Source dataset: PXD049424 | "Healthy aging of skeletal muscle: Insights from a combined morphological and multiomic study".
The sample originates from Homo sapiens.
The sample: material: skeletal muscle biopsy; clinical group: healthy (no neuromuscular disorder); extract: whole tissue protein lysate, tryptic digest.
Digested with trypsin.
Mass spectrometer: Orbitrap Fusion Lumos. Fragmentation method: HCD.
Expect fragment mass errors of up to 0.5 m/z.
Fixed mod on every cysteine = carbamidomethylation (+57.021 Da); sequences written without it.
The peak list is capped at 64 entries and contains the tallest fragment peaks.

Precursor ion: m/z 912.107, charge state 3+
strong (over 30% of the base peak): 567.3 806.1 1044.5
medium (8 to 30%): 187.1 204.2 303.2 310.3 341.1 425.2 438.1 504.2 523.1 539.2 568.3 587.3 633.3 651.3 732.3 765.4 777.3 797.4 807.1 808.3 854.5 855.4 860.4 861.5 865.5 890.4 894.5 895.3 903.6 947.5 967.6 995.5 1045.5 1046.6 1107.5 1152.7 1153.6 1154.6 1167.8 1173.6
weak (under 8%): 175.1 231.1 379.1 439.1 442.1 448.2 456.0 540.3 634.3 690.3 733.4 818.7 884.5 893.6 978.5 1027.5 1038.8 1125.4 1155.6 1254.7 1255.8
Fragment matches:
175.1 y1
504.2 y4
633.3 y5
732.3 y6
860.4 y7
947.5 y8
1044.5 y9
523.1 y9++
1173.6 y10
806.1 y14++
303.2 b6++
995.5 b9
894.5 b16++
1027.5 y9-NH3
861.5 y15-H2O++
310.3 b3-H2O
865.5 b8-NH3
978.5 b9-NH3
187.1 a2
587.3 b6-H2O or y10++
634.3 y5 isotope
1045.5 y9 isotope
Putative IDs:
1) TLLGYGYNIEPPDQEPSQVENQSR (fairly confident)
PTMs: none; Chemical formula: C118H180N32O43; Monoisotopic mass: 2733.2882 Da; Matched intensity: 49%; Bond coverage: 11 of 23; Source protein: Ryanodine receptor 1 (RYR1, P21817); Position in protein: 1044-1067; Species: Homo sapiens; Measured neutral mass: 2733.299 Da; Stretches of unproven order: T1-G6, Y7-I9, P11-Q14, N21-S23